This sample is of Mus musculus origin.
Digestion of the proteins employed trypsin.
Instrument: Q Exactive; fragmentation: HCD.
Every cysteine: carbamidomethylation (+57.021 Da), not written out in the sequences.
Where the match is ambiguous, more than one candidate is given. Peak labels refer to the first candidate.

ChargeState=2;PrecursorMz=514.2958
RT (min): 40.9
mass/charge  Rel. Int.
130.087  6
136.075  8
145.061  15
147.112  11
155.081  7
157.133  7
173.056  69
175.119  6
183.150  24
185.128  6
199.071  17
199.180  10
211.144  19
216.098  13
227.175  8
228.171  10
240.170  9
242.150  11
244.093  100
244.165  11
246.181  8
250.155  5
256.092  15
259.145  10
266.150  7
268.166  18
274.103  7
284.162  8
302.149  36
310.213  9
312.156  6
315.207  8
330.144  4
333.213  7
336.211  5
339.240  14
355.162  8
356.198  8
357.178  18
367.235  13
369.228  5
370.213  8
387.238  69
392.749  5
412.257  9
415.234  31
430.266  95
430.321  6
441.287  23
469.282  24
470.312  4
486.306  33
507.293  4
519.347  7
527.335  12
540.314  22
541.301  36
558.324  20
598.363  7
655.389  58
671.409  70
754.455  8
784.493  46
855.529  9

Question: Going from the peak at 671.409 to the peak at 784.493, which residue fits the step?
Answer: With a residue mass of 113.084, leucine or isoleucine (L/I) matches the gap of 113.084.

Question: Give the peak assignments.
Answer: 147.11 [y1], 246.18 [y2], 333.21 [y3], 430.27 [y4], 558.32 [y5], 671.41 [y6], 336.21 [y6 2+], 784.49 [y7], 392.75 [y7 2+], 855.53 [y8], 173.06 [b2], 244.09 [b3], 357.18 [b4], 130.09 [y1-NH3], 228.17 [y2-H2O], 412.26 [y4-H2O], 540.31 [y5-H2O], 541.30 [y5-NH3], 145.06 [a2], 216.10 [a3], 157.13 [int. AL-CO], 185.13 [int. AL], 199.18 [int. LL-CO], 227.18 [int. LL], 242.15 [int. LQ], 266.15 [int. PSV-H2O], 284.16 [int. PSV]

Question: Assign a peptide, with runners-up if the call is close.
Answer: DGALLQPSVK
Confidence: very high, 99%
Also possible: none in contention

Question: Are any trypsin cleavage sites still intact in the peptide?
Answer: Zero missed sites.

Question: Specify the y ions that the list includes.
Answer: y1, y2, y3, y4, y5, y6, y7 and y8.

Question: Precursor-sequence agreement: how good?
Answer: Expected m/z 514.2928; deviation +5.9 ppm.

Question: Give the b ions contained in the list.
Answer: b2, b3 and b4.